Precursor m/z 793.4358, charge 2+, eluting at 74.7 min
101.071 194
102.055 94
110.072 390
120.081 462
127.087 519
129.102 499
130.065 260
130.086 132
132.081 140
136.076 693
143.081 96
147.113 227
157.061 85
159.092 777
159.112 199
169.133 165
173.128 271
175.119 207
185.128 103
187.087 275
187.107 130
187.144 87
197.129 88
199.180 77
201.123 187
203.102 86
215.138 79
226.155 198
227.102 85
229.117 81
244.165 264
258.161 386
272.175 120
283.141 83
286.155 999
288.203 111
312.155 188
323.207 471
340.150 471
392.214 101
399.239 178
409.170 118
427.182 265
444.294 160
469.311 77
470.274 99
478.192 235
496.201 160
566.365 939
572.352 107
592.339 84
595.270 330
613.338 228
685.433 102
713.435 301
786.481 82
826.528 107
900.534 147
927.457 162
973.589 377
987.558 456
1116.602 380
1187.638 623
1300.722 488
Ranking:
  VWLAESNTLQGVLR, confident
Molecular formula: C71H116N20O21
Precursor mass error: -3.4 ppm
Intensity explained: 34%
Bonds covered: 11 of 13
Protein: LD47550p (Dmel\CG1671, Q7JQT9)
Organism: Drosophila melanogaster
Measured neutral mass: 1584.857 Da
Stretches of unproven order: V1-W2, G11-V12
Marked peaks:
y1 175.119
y2 288.203
y4 444.294
y5 572.352
y6 685.433
y7 786.481
y8 900.534
y9 987.558
y10 1116.602
y11 1187.638
y12 1300.722
b2 286.155
b3 399.239
b4 470.274
a2 258.161
Q immonium 101.071
E immonium 102.055
W immonium 159.092

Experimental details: The sample was sourced from Drosophila melanogaster. The peptides come from proteins digested with trypsin. Peptides were fragmented with HCD and the spectra were recorded on Q Exactive.